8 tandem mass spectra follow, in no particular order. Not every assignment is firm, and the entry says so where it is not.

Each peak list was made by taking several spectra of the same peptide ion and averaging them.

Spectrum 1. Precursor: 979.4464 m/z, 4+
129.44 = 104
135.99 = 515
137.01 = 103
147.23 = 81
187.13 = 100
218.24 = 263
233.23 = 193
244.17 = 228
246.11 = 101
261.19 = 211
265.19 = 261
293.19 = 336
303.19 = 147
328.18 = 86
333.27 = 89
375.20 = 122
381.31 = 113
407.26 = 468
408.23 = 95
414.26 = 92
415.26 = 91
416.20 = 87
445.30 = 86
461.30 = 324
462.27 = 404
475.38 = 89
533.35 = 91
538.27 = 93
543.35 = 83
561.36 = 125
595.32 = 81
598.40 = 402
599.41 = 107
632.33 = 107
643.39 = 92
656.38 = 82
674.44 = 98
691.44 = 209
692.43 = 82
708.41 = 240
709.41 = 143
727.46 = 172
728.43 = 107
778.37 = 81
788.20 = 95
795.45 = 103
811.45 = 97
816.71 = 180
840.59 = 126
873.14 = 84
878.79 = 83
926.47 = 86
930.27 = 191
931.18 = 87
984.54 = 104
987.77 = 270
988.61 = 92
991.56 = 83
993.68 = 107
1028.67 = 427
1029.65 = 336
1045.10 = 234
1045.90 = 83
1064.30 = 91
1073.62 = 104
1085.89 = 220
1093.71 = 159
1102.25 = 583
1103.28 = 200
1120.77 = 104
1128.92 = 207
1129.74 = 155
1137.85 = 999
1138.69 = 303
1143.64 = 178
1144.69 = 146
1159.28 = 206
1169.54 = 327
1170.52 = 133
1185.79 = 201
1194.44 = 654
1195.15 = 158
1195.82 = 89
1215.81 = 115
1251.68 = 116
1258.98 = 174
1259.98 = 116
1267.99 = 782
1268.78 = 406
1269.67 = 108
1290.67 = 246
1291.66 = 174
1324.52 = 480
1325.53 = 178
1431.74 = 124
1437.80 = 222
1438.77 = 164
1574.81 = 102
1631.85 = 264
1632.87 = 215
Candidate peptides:
  YENMGLSMQDVLFLANDDNIGHFFDSTLEHGADAK: 0.99
Annotation:
m/z 135.99: immonium Y
m/z 147.23: y1
m/z 218.24: y2
m/z 265.19: a2
m/z 293.19: b2
m/z 333.27: y3
m/z 407.26: b3
m/z 408.23: b3+i
m/z 461.30: y5
m/z 538.27: b4
m/z 595.32: b5
m/z 598.40: y6
m/z 599.41: y6+i
m/z 708.41: b6
m/z 727.46: y7
m/z 728.43: y7+i
m/z 778.37: b7-NH3
m/z 788.20: y14^2
m/z 795.45: b7
m/z 816.71: y15^2
m/z 840.59: y8
m/z 873.14: y16^2
m/z 926.47: b8
m/z 930.27: y17^2
m/z 987.77: y18^2
m/z 1028.67: y10
m/z 1029.65: y10+i
m/z 1045.10: y19^2
m/z 1102.25: y20^2
m/z 1137.85: y21^2
m/z 1143.64: y11
m/z 1144.69: y11+i
m/z 1169.54: b10
m/z 1170.52: b10+i
m/z 1194.44: y22^2
m/z 1267.99: y23^2
m/z 1290.67: y12
m/z 1291.66: y12+i
m/z 1324.52: y24^2
m/z 1437.80: y13
m/z 1438.77: y13+i
m/z 1574.81: y14
m/z 1631.85: y15
m/z 1632.87: y15+i

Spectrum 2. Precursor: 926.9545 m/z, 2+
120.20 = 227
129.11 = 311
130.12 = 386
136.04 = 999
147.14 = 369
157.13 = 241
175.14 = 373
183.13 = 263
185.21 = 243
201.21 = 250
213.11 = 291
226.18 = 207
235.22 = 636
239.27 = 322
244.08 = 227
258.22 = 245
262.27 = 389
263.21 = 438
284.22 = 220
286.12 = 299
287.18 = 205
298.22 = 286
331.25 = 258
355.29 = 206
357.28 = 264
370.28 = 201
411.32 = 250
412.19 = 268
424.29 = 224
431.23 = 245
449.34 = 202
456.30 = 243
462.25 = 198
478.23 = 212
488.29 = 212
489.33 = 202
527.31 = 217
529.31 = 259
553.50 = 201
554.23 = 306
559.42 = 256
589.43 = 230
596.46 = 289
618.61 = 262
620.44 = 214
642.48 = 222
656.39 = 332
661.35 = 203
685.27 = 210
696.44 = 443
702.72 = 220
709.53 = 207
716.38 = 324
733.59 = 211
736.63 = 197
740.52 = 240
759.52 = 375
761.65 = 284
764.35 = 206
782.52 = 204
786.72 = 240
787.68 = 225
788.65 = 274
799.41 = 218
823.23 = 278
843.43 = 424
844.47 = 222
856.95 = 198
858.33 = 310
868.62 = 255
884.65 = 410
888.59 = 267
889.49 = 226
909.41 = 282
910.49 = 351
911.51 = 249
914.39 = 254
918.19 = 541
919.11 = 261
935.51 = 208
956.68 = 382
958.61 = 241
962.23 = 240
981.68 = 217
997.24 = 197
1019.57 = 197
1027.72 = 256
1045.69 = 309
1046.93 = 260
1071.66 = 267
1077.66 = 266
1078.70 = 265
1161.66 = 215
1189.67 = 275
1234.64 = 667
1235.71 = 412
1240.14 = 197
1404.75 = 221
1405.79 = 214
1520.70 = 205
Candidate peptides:
  VYADGIYDLFHFGHAK: 0.99
Annotation:
m/z 120.20: immonium F
m/z 129.11: y1-H2O
m/z 130.12: y1-NH3
m/z 136.04: immonium Y
m/z 147.14: y1
m/z 201.21: y2-NH3
m/z 235.22: a2
m/z 263.21: b2
m/z 355.29: y3
m/z 412.19: y4
m/z 431.23: b4-H2O
m/z 449.34: b4
m/z 478.23: a5
m/z 488.29: b5-H2O
m/z 559.42: y5
m/z 696.44: y6
m/z 764.35: b7-H2O
m/z 782.52: b7
m/z 843.43: y7
m/z 844.47: y7+i
m/z 918.19: prec-H2O^2
m/z 956.68: y8
m/z 1071.66: y9
m/z 1234.64: y10
m/z 1235.71: y10+i
m/z 1404.75: y12
m/z 1405.79: y12+i

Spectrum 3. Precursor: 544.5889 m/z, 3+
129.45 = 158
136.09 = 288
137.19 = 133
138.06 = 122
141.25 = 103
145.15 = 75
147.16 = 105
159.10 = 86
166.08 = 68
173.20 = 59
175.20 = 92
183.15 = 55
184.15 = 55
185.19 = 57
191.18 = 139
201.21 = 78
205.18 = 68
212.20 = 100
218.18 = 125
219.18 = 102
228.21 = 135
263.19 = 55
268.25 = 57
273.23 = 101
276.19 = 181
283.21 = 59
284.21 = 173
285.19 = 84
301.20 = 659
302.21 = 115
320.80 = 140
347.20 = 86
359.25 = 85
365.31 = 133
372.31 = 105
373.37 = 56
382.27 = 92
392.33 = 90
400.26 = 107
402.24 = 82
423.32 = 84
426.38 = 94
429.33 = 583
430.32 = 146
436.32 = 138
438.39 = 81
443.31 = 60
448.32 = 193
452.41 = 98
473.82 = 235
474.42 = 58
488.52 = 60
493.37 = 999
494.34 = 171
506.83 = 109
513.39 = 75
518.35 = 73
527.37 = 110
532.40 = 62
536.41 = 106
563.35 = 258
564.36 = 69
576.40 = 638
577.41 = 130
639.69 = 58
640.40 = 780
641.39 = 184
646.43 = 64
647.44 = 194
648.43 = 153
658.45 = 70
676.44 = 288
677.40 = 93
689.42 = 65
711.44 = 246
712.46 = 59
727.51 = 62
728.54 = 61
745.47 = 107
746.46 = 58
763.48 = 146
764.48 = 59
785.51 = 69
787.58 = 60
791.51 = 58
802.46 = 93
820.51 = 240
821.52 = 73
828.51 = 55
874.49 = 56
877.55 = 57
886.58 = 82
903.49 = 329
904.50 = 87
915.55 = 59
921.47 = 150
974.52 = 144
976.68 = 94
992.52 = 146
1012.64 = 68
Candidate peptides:
  YHFDLSGTAFGAM[+15.9949]AK: 0.99
Annotation:
m/z 147.16: y1
m/z 201.21: y2-NH3
m/z 218.18: y2
m/z 273.23: a2
m/z 283.21: b2-H2O
m/z 301.20: b2
m/z 320.80: y6^2
m/z 365.31: y3
m/z 382.27: b6^2
m/z 436.32: y4
m/z 448.32: b3
m/z 493.37: y5
m/z 494.34: y5+i
m/z 563.35: b4
m/z 564.36: b4+i
m/z 640.40: y6
m/z 641.39: y6+i
m/z 658.45: b5-H2O
m/z 676.44: b5
m/z 677.40: b5+i
m/z 711.44: y7
m/z 712.46: y7+i
m/z 745.47: b6-H2O
m/z 746.46: b6-H2O+i
m/z 763.48: b6
m/z 764.48: b6+i
m/z 802.46: b7-H2O
m/z 820.51: b7
m/z 821.52: b7+i
m/z 903.49: b8-H2O
m/z 904.50: b8-H2O+i
m/z 921.47: b8
m/z 974.52: b9-H2O
m/z 992.52: b9

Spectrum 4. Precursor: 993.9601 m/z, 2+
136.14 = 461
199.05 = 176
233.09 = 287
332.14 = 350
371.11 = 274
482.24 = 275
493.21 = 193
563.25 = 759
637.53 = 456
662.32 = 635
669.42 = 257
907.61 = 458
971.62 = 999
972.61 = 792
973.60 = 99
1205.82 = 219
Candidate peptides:
  YSVSDS[+79.9663]PEAPLVVATPM[+15.9949]K: 0.45
  YS[+79.9663]VSDSPEAPLVVATPM[+15.9949]K: 0.10
Annotation for the leading candidate:
m/z 233.09: b2-H2O
m/z 332.14: b3-H2O
m/z 563.25: y5
m/z 662.32: y6
m/z 669.42: y13-H3PO4^2
m/z 971.62: y9
m/z 972.61: y9+i

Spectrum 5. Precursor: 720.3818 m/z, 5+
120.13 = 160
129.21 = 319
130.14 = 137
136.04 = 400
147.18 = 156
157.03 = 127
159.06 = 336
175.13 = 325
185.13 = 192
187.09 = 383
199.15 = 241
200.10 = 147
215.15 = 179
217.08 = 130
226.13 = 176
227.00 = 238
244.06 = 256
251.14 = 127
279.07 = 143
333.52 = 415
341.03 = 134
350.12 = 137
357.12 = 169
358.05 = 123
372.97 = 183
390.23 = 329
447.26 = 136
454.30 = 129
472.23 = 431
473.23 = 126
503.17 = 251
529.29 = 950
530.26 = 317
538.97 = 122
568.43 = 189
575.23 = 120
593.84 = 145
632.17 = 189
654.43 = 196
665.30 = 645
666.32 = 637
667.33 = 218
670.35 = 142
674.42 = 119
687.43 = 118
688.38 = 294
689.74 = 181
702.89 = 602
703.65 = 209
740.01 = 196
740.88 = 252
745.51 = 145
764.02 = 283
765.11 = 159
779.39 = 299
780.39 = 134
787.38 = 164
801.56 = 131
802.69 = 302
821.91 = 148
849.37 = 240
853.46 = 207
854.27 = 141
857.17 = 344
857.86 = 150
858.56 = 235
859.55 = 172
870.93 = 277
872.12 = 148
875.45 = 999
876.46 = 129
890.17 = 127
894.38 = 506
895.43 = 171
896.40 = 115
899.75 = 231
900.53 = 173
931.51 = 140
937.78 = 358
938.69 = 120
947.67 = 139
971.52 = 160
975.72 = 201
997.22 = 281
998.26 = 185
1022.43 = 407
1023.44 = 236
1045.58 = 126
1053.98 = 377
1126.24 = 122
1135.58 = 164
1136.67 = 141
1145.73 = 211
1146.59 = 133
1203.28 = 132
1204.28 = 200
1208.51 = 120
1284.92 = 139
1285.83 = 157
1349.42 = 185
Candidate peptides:
  VSEDDKLIEYDALLVDRFLN[+0.9840]ILQDLHGPSLR: 0.85
  VSEDDKLIEYDALLVDRFLNILQ[+0.9840]DLHGPSLR: 0.15
Annotation for the leading candidate:
m/z 120.13: immonium F
m/z 136.04: immonium Y
m/z 157.03: y1-H2O
m/z 159.06: a2
m/z 175.13: y1
m/z 187.09: b2
m/z 390.23: y7^2
m/z 472.23: y4
m/z 473.23: y4+i
m/z 529.29: y5
m/z 530.26: y5+i
m/z 568.43: y10^2
m/z 654.43: b11^2
m/z 665.30: y17^3
m/z 666.32: y6
m/z 667.33: y6+i
m/z 689.74: b12^2
m/z 779.39: y7
m/z 780.39: y7+i
m/z 787.38: b7
m/z 802.69: y21^3 or b14^2
m/z 857.17: y22^3
m/z 894.38: y8
m/z 895.43: y8+i
m/z 937.78: y24^3
m/z 1022.43: y9
m/z 1023.44: y9+i
m/z 1053.98: y18^2
m/z 1135.58: y10
m/z 1136.67: y10+i

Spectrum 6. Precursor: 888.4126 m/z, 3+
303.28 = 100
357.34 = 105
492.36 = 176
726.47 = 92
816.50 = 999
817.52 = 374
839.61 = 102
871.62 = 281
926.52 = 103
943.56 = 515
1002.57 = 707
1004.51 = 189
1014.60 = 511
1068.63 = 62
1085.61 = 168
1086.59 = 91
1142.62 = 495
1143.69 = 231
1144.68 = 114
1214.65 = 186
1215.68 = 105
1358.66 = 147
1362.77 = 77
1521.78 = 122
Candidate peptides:
  YLNRGPDWPDSGYGAANDGPGVTQR: 0.90
Annotation:
m/z 303.28: y2
m/z 816.50: b7
m/z 817.52: b7+i
m/z 926.52: y9-NH3
m/z 943.56: y9
m/z 1002.57: b8
m/z 1014.60: y10
m/z 1068.63: y11-NH3
m/z 1085.61: y11
m/z 1086.59: y11+i
m/z 1142.62: y12
m/z 1143.69: y12+i
m/z 1214.65: b10
m/z 1215.68: b10+i
m/z 1358.66: b12
m/z 1362.77: y14
m/z 1521.78: b13

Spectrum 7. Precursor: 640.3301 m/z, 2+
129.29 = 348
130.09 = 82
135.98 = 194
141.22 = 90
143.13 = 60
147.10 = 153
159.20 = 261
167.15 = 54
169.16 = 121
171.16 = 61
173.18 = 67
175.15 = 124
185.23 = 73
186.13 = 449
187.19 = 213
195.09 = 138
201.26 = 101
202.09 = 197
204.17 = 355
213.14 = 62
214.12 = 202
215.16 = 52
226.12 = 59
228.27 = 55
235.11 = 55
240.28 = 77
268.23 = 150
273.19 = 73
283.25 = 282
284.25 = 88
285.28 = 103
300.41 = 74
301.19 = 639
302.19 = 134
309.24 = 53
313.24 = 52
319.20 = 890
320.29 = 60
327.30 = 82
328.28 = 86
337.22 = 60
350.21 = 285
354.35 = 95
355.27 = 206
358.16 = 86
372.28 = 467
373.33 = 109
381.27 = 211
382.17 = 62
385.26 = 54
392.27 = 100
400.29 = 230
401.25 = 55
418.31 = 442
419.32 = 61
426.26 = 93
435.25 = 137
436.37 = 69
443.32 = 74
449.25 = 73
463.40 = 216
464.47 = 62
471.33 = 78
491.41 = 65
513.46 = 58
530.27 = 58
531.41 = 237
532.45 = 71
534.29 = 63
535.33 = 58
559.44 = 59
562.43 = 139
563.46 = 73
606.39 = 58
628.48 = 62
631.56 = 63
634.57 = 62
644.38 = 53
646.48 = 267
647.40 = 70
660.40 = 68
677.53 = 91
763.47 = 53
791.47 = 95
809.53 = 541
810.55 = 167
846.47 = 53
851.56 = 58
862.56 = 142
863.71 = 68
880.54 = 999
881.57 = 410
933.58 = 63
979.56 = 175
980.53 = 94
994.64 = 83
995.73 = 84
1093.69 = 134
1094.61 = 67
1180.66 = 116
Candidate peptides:
  VSNVAYDIVN[+0.9840]GK: 0.99
Annotation:
m/z 129.29: y1-H2O
m/z 147.10: y1
m/z 159.20: a2
m/z 169.16: b2-H2O
m/z 186.13: y2-H2O
m/z 204.17: y2
m/z 273.19: a3
m/z 283.25: b3-H2O
m/z 301.19: b3
m/z 319.20: y3
m/z 372.28: a4
m/z 400.29: b4
m/z 418.31: y4
m/z 419.32: y4+i
m/z 443.32: a5
m/z 471.33: b5
m/z 513.46: y5-H2O
m/z 531.41: y5
m/z 532.45: y5+i
m/z 606.39: a6
m/z 628.48: y6-H2O
m/z 631.56: prec-H2O^2
m/z 646.48: y6
m/z 647.40: y6+i
m/z 791.47: y7-H2O
m/z 809.53: y7
m/z 810.55: y7+i
m/z 862.56: b8
m/z 863.71: b8+i
m/z 880.54: y8
m/z 881.57: y8+i
m/z 933.58: a9
m/z 979.56: y9
m/z 980.53: y9+i
m/z 1093.69: y10
m/z 1094.61: y10+i
m/z 1180.66: y11

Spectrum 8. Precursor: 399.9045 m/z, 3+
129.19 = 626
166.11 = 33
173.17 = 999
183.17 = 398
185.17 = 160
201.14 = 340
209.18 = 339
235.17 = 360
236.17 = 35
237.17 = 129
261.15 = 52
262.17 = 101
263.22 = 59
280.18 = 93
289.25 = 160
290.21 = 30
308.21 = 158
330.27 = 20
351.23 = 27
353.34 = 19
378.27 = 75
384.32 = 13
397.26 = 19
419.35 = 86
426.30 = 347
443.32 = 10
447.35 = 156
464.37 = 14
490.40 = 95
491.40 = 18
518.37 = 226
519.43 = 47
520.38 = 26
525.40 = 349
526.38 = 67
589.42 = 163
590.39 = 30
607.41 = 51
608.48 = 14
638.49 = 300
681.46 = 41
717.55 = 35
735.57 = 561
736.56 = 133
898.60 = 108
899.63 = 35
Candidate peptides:
  VTVYPLVHAAK: 0.99
Annotation:
m/z 129.19: y1-H2O
m/z 173.17: a2
m/z 183.17: b2-H2O
m/z 201.14: b2
m/z 289.25: y3
m/z 426.30: y4
m/z 525.40: y5
m/z 638.49: y6
m/z 735.57: y7
m/z 736.56: y7+i
m/z 898.60: y8
m/z 899.63: y8+i

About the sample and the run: Sampled organism(s): Zea mays. Tandem mass spectra were obtained by HCD. Fragments were measured at unit resolution, so match them within 0.5 m/z.